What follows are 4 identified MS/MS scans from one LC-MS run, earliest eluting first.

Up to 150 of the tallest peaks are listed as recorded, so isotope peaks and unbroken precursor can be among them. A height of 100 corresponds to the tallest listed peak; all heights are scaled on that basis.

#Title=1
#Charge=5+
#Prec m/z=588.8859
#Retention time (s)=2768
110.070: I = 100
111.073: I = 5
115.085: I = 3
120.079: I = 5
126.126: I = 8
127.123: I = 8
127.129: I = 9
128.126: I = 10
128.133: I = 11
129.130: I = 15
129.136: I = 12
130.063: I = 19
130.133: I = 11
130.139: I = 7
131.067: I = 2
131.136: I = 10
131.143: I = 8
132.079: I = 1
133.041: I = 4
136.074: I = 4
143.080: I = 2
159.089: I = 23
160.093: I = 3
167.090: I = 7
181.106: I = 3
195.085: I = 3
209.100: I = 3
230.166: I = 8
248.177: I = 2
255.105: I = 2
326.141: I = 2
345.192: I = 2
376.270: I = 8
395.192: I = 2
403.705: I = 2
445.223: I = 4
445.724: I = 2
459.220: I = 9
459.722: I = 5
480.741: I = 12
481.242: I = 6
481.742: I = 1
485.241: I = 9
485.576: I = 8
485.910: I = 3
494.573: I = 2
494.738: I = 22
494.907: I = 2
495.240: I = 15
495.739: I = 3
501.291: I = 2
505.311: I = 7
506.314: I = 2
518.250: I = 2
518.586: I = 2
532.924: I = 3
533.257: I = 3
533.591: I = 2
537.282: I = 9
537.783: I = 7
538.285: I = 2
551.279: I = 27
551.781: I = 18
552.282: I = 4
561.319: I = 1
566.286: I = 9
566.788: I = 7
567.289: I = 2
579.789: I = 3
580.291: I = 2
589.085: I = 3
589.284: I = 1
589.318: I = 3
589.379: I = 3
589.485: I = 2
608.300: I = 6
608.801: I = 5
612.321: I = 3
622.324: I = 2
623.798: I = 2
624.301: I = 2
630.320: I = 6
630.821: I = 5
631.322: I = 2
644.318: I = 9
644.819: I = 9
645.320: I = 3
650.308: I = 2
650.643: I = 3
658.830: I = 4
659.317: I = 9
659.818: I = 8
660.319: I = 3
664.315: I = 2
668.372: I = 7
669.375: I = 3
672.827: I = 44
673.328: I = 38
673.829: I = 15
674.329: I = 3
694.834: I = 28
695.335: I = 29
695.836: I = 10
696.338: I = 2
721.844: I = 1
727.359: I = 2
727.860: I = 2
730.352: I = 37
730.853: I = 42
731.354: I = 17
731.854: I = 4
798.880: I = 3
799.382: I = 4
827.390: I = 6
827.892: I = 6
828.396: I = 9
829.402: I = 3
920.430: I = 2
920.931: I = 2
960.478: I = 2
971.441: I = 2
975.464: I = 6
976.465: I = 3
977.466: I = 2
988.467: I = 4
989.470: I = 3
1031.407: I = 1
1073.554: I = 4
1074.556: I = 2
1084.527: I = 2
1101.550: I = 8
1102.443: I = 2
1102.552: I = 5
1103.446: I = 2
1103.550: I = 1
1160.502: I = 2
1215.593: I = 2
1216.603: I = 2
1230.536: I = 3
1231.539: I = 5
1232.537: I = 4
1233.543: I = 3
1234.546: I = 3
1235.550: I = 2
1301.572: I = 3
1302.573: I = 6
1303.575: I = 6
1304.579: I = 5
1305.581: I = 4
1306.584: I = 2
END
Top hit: (tmt)-DRQC(cam)QALWGHAAADRFC(cam)YEK(tmt) [high]
Calculated mass: 2939.4325 Da
Precursor neutral mass: 2939.393 Da
Identified fragments: 376.27 y1, 505.31 y2, 668.37 y3, 828.40 y4, 975.46 y5, 566.29 y6^2, 623.80 y7^2, 659.32 y8^2, 694.83 y9^2, 730.35 y10^2, 798.88 y11^2, 532.92 y11^3, 827.39 y12^2, 920.43 y13^2, 345.19 b1, 501.29 b2, 395.19 b4^2, 459.22 b5^2, 988.47 b6, 494.74 b6^2, 1101.55 b7, 551.28 b7^2, 644.32 b8^2, 672.83 b9^2, 494.57 b10^3, 518.25 b11^3, 650.31 y8-18^2, 721.84 y10-17^2, 612.32 b3-17, 971.44 b6-17, 1084.53 b7-17, 664.32 b9-17^2, 960.48 a6, 1073.55 a7, 115.09 AA-28 internal, 143.08 AA internal, 167.09 GH-28 internal, 181.11 HA-28 internal, 195.09 GH internal, 209.10 HA internal, 110.07 immonium H, 120.08 immonium F, 133.04 immonium C(cam), 136.07 immonium Y, 159.09 immonium W, 230.17 whole tag, 126.13 tag reporter, 127.12 tag reporter, 127.13 tag reporter, 128.13 tag reporter, 128.13 tag reporter, 129.13 tag reporter, 129.14 tag reporter, 130.13 tag reporter, 130.14 tag reporter, 131.14 tag reporter, 131.14 tag reporter, 111.07 immonium H iso1, 160.09 immonium W iso1, 459.72 b5^2 iso1, 494.91 b10^3 iso1, 495.24 b6^2 iso1, 495.74 b6^2 iso2, 506.31 y2 iso1, 518.59 b11^3 iso1, 533.26 y11^3 iso1, 533.59 y11^3 iso2, 551.78 b7^2 iso1, 552.28 b7^2 iso2, 566.79 y6^2 iso1, 567.29 y6^2 iso2, 624.30 y7^2 iso1, 644.82 b8^2 iso1, 645.32 b8^2 iso2, 659.82 y8^2 iso1, 660.32 y8^2 iso2, 669.38 y3 iso1, 673.33 b9^2 iso1, 673.83 b9^2 iso2, 674.33 b9^2 iso3, 695.34 y9^2 iso1, 695.84 y9^2 iso2, 696.34 y9^2 iso3, 730.85 y10^2 iso1, 731.35 y10^2 iso2, 731.85 y10^2 iso3, 799.38 y11^2 iso1, 827.89 y12^2 iso1, 829.40 y4 iso1, 920.93 y13^2 iso1, 976.47 y5 iso1, 977.47 y5 iso2, 989.47 b6 iso1, 1074.56 a7 iso1, 1102.55 b7 iso1, 1103.55 b7 iso2

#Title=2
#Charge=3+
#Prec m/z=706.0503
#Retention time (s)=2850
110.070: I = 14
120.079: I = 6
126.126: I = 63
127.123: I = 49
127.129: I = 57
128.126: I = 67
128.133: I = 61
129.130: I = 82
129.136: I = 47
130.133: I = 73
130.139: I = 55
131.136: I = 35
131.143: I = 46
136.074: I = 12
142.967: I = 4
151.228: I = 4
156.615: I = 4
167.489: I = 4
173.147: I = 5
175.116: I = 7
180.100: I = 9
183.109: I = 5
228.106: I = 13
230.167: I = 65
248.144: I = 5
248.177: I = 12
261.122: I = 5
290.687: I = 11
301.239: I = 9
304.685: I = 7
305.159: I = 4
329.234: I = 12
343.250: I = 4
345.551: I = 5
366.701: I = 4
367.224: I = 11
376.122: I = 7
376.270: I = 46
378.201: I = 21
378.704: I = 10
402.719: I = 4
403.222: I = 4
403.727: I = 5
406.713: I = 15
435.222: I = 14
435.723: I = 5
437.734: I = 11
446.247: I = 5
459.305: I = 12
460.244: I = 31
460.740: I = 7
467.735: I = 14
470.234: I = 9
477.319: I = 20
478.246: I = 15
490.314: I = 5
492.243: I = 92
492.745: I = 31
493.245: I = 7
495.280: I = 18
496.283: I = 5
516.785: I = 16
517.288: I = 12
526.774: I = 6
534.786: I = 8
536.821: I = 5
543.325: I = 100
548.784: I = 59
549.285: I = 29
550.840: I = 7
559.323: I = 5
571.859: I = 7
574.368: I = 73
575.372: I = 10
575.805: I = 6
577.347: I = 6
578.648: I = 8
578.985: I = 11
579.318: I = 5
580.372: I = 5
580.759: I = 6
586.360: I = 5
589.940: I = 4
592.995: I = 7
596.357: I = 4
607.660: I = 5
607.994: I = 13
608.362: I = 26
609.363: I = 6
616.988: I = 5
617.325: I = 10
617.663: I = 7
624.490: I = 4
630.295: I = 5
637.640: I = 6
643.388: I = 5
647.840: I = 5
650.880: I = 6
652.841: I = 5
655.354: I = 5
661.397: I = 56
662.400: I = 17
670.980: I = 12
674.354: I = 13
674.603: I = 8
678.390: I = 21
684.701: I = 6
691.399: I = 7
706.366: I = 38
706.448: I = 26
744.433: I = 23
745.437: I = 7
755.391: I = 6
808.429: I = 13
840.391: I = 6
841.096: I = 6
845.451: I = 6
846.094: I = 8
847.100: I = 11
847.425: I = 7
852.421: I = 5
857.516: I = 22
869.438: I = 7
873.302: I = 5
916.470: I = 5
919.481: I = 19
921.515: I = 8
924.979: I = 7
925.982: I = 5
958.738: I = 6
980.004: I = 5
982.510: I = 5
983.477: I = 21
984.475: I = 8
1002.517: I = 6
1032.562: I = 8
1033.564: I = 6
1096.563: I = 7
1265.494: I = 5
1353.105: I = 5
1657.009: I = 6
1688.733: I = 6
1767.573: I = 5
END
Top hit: (tmt)-HQLM(ox)GGNLVIM(ox)SPTK(tmt) [high]
Calculated mass: 2115.1586 Da
Precursor neutral mass: 2115.129 Da
Identified fragments: 376.27 y1, 477.32 y2, 574.37 y3, 661.40 y4, 808.43 y5, 921.52 y6, 367.22 b1, 495.28 b2, 248.14 b2^2, 608.36 b3, 304.69 b3^2, 755.39 b4, 378.20 b4^2, 406.71 b5^2, 869.44 b6, 435.22 b6^2, 983.48 b7, 492.24 b7^2, 1096.56 b8, 548.78 b8^2, 459.31 y2-18, 643.39 y4-18, 744.43 y5-64, 857.52 y6-64, 691.40 b4-64, 919.48 b7-64, 1032.56 b8-64, 580.37 a3, 261.12 LM(ox) internal, 376.12 M(ox)GGN internal, 110.07 immonium H, 230.17 whole tag, 126.13 tag reporter, 127.12 tag reporter, 127.13 tag reporter, 128.13 tag reporter, 128.13 tag reporter, 129.13 tag reporter, 129.14 tag reporter, 130.13 tag reporter, 130.14 tag reporter, 131.14 tag reporter, 131.14 tag reporter, 378.70 b4^2 iso1, 435.72 b6^2 iso1, 492.75 b7^2 iso1, 493.25 b7^2 iso2, 496.28 b2 iso1, 549.29 b8^2 iso1, 575.37 y3 iso1, 609.36 b3 iso1, 662.40 y4 iso1, 745.44 y5-64 iso1, 984.48 b7 iso1, 1033.56 b8-64 iso1

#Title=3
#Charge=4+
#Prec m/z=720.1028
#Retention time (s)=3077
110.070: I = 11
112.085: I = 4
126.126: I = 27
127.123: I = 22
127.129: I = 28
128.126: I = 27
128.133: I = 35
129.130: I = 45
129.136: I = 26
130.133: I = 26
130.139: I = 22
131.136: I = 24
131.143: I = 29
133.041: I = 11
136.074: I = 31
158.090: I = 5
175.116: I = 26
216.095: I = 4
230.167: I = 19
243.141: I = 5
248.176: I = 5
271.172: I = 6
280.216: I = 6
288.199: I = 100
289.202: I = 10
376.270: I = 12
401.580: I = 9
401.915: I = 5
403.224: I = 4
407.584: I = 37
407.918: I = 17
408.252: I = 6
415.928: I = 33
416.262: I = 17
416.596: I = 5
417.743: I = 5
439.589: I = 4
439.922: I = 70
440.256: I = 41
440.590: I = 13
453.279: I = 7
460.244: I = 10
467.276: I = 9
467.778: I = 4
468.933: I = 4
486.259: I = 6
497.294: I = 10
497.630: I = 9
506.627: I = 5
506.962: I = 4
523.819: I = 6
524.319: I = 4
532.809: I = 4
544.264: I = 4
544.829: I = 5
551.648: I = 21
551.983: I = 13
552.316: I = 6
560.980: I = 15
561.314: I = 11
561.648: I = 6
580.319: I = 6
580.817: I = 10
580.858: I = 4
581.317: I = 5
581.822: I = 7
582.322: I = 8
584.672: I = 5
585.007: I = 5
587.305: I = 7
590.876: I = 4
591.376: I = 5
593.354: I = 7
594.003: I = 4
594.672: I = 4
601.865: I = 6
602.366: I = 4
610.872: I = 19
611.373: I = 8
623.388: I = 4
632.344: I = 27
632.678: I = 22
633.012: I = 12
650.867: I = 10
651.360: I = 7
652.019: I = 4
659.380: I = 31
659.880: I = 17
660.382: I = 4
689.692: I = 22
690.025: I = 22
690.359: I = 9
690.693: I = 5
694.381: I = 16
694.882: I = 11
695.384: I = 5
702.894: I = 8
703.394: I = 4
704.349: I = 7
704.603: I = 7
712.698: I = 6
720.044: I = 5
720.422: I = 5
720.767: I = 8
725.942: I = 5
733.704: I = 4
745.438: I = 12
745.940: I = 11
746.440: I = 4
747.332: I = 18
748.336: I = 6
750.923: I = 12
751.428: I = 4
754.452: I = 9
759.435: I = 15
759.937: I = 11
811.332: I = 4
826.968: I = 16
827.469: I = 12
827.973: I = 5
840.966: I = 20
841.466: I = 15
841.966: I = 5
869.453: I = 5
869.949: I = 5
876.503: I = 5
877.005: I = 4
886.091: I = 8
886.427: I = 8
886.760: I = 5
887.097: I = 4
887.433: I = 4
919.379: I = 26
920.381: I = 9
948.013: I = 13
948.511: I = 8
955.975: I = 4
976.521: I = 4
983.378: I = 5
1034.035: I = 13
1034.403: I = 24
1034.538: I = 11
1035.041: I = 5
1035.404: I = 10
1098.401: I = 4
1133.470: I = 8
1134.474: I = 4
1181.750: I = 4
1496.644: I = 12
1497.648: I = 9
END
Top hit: (tmt)-K(tmt)C(cam)SVIRDSLYVDGDC(cam)TM(ox)DIR [high]
Calculated mass: 2876.4236 Da
Precursor neutral mass: 2876.382 Da
Identified fragments: 175.12 y1, 288.20 y2, 403.22 y3, 811.33 y6, 983.38 y8, 1098.40 y9, 417.74 b3^2, 467.28 b4^2, 523.82 b5^2, 601.87 b6^2, 401.58 b6^3, 659.38 b7^2, 439.92 b7^3, 702.89 b8^2, 468.93 b8^3, 759.44 b9^2, 506.63 b9^3, 840.97 b10^2, 560.98 b10^3, 594.00 b11^3, 948.01 b12^2, 632.34 b12^3, 976.52 b13^2, 1034.04 b14^2, 689.69 b14^3, 158.09 y1-17, 271.17 y2-17, 486.26 y4-64, 587.31 y5-64, 747.33 y6-64, 919.38 y8-64, 1034.40 y9-64, 1133.47 y10-64, 1496.64 y13-64, 593.35 b6-17^2, 650.87 b7-17^2, 694.38 b8-17^2, 750.92 b9-17^2, 112.09 immonium R-17, 133.04 immonium C(cam), 136.07 immonium Y, 230.17 whole tag, 126.13 tag reporter, 127.12 tag reporter, 127.13 tag reporter, 128.13 tag reporter, 128.13 tag reporter, 129.13 tag reporter, 129.14 tag reporter, 130.13 tag reporter, 130.14 tag reporter, 131.14 tag reporter, 131.14 tag reporter, 289.20 y2 iso1, 401.92 b6^3 iso1, 440.26 b7^3 iso1, 440.59 b7^3 iso2, 467.78 b4^2 iso1, 506.96 b9^3 iso1, 524.32 b5^2 iso1, 561.31 b10^3 iso1, 561.65 b10^3 iso2, 602.37 b6^2 iso1, 632.68 b12^3 iso1, 633.01 b12^3 iso2, 659.88 b7^2 iso1, 660.38 b7^2 iso2, 690.03 b14^3 iso1, 690.36 b14^3 iso2, 690.69 b14^3 iso3, 694.88 b8-17^2 iso1, 695.38 b8-17^2 iso2, 703.39 b8^2 iso1, 748.34 y6-64 iso1, 751.43 b9-17^2 iso1, 759.94 b9^2 iso1, 841.47 b10^2 iso1, 841.97 b10^2 iso2, 920.38 y8-64 iso1, 948.51 b12^2 iso1, 1034.54 b14^2 iso1, 1035.04 b14^2 iso2, 1035.40 y9-64 iso1, 1134.47 y10-64 iso1, 1497.65 y13-64 iso1

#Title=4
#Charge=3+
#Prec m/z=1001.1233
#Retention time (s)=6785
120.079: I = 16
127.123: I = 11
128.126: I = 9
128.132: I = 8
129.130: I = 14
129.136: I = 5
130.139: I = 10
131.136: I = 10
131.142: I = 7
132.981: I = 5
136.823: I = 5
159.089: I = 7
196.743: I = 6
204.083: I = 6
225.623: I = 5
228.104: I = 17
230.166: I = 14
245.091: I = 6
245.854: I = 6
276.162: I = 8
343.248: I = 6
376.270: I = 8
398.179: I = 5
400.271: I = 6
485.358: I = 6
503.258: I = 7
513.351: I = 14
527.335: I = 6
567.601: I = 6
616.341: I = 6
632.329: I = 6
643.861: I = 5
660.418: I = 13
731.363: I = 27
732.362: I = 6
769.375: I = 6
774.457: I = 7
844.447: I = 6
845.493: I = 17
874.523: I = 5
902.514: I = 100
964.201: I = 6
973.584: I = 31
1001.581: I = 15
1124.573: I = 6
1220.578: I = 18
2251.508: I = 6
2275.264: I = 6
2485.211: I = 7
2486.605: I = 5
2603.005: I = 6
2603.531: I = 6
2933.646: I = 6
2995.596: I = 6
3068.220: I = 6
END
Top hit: (tmt)-DSALDLFNDPM(ox)WNQQWYLQDTR [fairly high]
Calculated mass: 3000.3915 Da
Precursor neutral mass: 3000.348 Da
Identified fragments: 276.16 y2, 632.33 y5, 503.26 b3, 616.34 b4, 731.36 b5, 844.45 b6, 1220.58 b9, 120.08 immonium F, 159.09 immonium W, 230.17 whole tag, 127.12 tag reporter, 128.13 tag reporter, 128.13 tag reporter, 129.13 tag reporter, 129.14 tag reporter, 130.14 tag reporter, 131.14 tag reporter, 131.14 tag reporter, 732.36 b5 iso1

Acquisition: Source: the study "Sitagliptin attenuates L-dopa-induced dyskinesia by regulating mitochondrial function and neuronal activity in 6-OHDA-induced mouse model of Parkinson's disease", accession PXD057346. The biological material was derived from Mus musculus. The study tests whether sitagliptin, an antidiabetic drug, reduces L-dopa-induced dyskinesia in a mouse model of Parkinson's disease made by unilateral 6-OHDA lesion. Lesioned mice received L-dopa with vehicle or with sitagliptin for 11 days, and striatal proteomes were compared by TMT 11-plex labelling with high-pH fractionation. Experimental condition: run type: fraction series; material: striatum; mixed conditions: vehicle + L-dopa and sitagliptin + L-dopa; fraction: fraction 01. The sample was digested using trypsin. Precursors were fragmented using HCD; instrument: Orbitrap Exploris 240.